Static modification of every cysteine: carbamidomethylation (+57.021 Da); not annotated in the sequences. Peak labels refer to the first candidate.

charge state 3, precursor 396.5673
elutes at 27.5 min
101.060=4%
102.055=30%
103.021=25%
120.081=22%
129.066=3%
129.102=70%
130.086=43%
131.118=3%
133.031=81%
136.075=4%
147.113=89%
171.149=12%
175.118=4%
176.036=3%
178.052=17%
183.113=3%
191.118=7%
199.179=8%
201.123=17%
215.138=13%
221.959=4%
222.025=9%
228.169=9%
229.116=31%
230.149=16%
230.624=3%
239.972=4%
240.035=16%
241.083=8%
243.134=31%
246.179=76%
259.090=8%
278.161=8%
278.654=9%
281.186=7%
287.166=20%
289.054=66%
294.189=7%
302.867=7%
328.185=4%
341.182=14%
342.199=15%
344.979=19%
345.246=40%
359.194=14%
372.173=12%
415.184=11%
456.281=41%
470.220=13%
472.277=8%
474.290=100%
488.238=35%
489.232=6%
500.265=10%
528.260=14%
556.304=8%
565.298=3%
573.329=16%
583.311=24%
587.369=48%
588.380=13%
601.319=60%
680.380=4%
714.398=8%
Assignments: immonium E = 102.055 | y(1)-H2O = 129.102 | y(1)-NH3 = 130.086 | y(1) = 147.113 | internal EV-CO = 201.123 | internal EL-CO = 215.138 | y(2)-H2O = 228.169 | internal EV = 229.116 | b(2) = 230.149 | internal EE-H2O = 241.083 | internal EL = 243.134 | y(2) = 246.179 | internal EE = 259.090 | y(5)^2+ = 294.189 | internal EVV = 328.185 | b(3)-H2O = 341.182 | internal LEV = 342.199 | y(3) = 345.246 | b(3) = 359.194 | internal EEL = 372.173 | y(4)-H2O = 456.281 | b(4)-H2O = 470.220 | y(4) = 474.290 | b(4) = 488.238 | b(5)-H2O = 583.311 | y(5) = 587.369 | b(5) = 601.319 | b(6) = 714.398
Assignment: TKEELLEVVK, confident, 99%
PTMs: none
Error: -0.7 ppm
Share of listed intensity explained: 65%
Backbone bonds with an ion: 8 of 9
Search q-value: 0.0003
From protein: Alanine racemase 2 (alr2, P94494)
Taxon: Bacillus subtilis

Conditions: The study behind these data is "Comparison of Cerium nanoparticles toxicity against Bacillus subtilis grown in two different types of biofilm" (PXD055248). The sample analysed here came from Bacillus subtilis. The study compares the proteome of Bacillus subtilis grown in two biofilm modes, pellicle biofilm and swarming, and the bacterial response to cerium oxide and SiO2 nanoparticles at high and low concentrations in each mode. Shotgun proteomics was used to find differences linked to growth mode, such as sporulation, and to nanoparticle exposure, such as iron homeostasis. Sample conditions: strain: NCIB3610. Protease for the digest: trypsin. Tandem mass spectra were obtained on Q Exactive.